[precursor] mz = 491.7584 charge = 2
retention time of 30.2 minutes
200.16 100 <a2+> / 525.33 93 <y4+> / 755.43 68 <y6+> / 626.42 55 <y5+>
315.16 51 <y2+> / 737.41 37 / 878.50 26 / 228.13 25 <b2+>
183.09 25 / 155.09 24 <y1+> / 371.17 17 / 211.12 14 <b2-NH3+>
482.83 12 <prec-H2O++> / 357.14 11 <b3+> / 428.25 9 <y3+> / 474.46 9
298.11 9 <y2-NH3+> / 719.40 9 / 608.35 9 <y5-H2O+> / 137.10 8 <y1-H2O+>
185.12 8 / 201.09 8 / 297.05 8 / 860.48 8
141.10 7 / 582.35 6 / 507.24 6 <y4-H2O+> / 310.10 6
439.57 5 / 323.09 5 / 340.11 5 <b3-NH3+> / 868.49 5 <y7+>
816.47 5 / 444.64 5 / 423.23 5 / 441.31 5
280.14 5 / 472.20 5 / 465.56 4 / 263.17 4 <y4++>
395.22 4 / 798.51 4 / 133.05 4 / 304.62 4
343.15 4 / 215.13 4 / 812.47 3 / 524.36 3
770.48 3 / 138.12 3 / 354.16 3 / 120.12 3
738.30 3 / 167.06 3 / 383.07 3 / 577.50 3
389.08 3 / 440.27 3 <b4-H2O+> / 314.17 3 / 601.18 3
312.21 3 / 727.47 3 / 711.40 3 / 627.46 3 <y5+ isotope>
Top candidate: NLETPLC[+57.0215]K[+8.0142] (0.99)
Elemental formula: C35[13C]6H71N9[15N]2O14S
Mass error: -2.3 ppm
Explained intensity: 64%
Bonds covered: 7 of 7
Protein: Adenylate kinase 2, mitochondrial (AK2, P54819)
Residues: 86-93
Order not fixed by the main ion series: none

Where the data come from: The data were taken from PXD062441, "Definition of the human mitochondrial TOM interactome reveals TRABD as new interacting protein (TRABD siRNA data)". Sample from Homo sapiens. Sample details: strain: HEK293 Flp-In T-REx; material: whole cell lysate; medium: SILAC DMEM high glucose with 10% dialyzed FBS; time: 72 h after siRNA transfection; silac mix: TRABD siRNA versus non-targeting siRNA. Proteolytic enzyme: trypsin. The instrument in this experiment was Orbitrap Ascend; ions were fragmented by HCD. The fragment scans are low resolution (about ±0.5 m/z).